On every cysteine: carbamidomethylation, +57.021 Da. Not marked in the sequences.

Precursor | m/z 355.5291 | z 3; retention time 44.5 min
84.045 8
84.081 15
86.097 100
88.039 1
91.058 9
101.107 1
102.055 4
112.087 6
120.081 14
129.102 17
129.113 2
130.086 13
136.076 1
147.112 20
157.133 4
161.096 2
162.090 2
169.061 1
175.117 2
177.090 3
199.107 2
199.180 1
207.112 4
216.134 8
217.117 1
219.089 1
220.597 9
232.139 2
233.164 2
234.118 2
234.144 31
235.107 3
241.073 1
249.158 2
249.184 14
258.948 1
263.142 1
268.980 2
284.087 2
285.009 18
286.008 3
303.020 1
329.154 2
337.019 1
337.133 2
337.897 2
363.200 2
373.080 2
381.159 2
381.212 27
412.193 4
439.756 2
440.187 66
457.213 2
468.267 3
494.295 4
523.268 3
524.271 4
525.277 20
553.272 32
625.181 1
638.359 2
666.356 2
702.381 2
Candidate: EGDRIIFSK, probability 99%
Modifications: none; Calculated monoisotopic mass: 1063.5662 Da; Matched intensity: 77%; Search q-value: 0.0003; From protein: Co-chaperonin GroES (groES, A0ABM5LTG4); Species: Bacillus atrophaeus; Residues the ladder does not order: D3-I5
Annotation:
84.045 8 imm(E-18)
84.081 15 imm(K-17)
86.097 100 imm(L/I)
88.039 1 imm(D)
91.058 9 unassigned
101.107 1 imm(K)
102.055 4 a1
112.087 6 imm(R-17)
120.081 14 imm(F)
129.102 17 y1-18
129.113 2 imm(R)
130.086 13 y1-17
136.076 1 unassigned
147.112 20 y1
157.133 4 unassigned
161.096 2 unassigned
162.090 2 unassigned
169.061 1 b2-18
175.117 2 unassigned
177.090 3 unassigned
199.107 2 unassigned
199.180 1 unassigned
207.112 4 internal FS-28
216.134 8 y2-18
217.117 1 y2-17
219.089 1 unassigned
220.597 9 b4-18^2+
232.139 2 unassigned
233.164 2 unassigned
234.118 2 unassigned
234.144 31 y2
235.107 3 internal FS
241.073 1 unassigned
249.158 2 unassigned
249.184 14 unassigned
258.948 1 unassigned
263.142 1 unassigned
268.980 2 unassigned
284.087 2 b3-18
285.009 18 unassigned
286.008 3 unassigned
303.020 1 unassigned
329.154 2 internal GDR
337.019 1 unassigned
337.133 2 unassigned
337.897 2 unassigned
363.200 2 y3-18
373.080 2 unassigned
381.159 2 unassigned
381.212 27 y3
412.193 4 unassigned
439.756 2 y7^2+
440.187 66 b4-18
457.213 2 unassigned
468.267 3 y8^2+
494.295 4 y4
523.268 3 unassigned
524.271 4 unassigned
525.277 20 unassigned
553.272 32 b5-18
625.181 1 unassigned
638.359 2 unassigned
666.356 2 b6-18
702.381 2 unassigned

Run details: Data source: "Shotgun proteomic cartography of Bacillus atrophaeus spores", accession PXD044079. This one is from Bacillus atrophaeus ATCC 9372. Experimental condition: strain: ATCC 9372; material: spores; extract: SDS-PAGE single band, trypsin digest. Cleaved with trypsin. Spectra were acquired on Q Exactive HF.